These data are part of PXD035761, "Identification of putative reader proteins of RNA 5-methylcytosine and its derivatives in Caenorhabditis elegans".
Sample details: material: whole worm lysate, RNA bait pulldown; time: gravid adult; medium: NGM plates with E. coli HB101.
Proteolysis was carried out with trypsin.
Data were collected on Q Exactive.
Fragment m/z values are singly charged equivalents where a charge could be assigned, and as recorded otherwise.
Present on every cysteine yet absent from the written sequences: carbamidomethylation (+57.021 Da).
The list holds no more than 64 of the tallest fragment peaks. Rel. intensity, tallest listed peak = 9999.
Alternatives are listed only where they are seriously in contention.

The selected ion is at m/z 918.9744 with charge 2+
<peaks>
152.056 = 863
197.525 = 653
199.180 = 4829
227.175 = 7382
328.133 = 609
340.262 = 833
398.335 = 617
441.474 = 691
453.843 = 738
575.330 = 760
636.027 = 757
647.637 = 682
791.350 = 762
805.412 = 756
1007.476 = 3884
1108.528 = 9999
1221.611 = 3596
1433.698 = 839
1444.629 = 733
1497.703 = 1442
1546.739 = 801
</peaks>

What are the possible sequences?
  LLIEM[Oxidation]LTSDTEWLTR - very strong, 99%

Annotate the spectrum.
575.33 (y4), 805.41 (y6), 1007.48 (y8), 1108.53 (y9), 1221.61 (y10), 1497.70 (y12), 227.18 (b2), 340.26 (b3), 1433.70 (y12-64), 199.18 (a2)